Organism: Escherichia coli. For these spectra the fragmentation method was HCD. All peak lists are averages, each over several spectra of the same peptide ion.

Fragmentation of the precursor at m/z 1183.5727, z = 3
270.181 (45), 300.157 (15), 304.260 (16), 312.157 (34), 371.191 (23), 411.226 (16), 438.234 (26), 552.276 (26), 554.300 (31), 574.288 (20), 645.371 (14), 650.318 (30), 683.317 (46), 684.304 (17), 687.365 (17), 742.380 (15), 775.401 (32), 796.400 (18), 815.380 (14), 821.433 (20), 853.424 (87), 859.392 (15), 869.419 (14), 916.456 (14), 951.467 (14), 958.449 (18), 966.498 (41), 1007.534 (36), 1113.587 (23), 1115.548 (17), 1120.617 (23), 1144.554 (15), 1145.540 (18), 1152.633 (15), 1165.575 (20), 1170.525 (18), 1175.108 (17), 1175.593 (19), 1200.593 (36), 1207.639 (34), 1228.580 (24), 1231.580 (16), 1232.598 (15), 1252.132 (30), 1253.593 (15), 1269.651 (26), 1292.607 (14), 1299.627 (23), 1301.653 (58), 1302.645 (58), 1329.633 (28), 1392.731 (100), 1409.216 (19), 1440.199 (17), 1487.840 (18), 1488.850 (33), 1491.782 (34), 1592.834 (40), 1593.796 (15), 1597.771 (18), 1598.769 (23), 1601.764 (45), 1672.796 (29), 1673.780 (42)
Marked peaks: b3 at 270.181 | y4 at 438.234 | y5 at 552.276 | y8 at 869.419 | a12 at 1200.593 | b12 at 1228.580 | b13 at 1299.627 | b16 at 1598.769
Candidate peptides:
1) GVIIQSGNDAC(+57.02)IALADYVAGSQESFIGLM(+15.99)NGYAK (confidence 60%)
2) another sequence or form (confidence 40%)